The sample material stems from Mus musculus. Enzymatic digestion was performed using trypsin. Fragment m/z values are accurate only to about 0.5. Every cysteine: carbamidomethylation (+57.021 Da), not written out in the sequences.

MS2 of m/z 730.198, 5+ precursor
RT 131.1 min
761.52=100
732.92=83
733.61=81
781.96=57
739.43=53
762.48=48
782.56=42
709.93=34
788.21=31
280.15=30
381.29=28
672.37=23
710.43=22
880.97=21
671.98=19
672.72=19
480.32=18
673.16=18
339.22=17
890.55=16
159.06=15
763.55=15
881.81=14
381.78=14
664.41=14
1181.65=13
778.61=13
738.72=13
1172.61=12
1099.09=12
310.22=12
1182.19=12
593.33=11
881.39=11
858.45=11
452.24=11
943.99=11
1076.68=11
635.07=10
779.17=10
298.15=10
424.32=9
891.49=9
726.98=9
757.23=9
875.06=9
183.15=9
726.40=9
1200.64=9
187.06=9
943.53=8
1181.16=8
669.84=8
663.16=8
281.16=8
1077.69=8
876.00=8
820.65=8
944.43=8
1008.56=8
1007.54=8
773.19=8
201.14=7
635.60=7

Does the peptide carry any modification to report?
None to report.

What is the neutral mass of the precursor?
It comes to 3645.954 Da, via (m/z − 1.00728) × 5.

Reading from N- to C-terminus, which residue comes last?
Lysine, written K.

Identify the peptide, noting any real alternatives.
NRIFQWQNIHLAGGLHQLSFPLSVEPALGIYK
Probability: 99%

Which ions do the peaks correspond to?
159.06 imm(W), 310.22 y2, 381.29 y7^2, 480.32 y4, 593.33 y5, 664.41 y6, 672.37 b17^3, 726.98 parent-18^5, 761.52 y7, 762.48 y7 iso1, 788.21 b20^3, 875.06 b15^2, 890.55 y8, 891.49 y8 iso1, 943.99 b16^2, 1007.54 b17^2, 1076.68 y10, 1077.69 y10 iso1, 1181.16 b20^2, 1200.64 b9

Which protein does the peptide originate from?
Pregnancy zone protein (Pzp, Q61838), residues 171 to 202 (not unique: other genes encoding it, 1).

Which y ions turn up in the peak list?
y2, y4, y5, y6, y7, y8 and y10.

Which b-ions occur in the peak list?
b9, b15, b16, b17 and b20.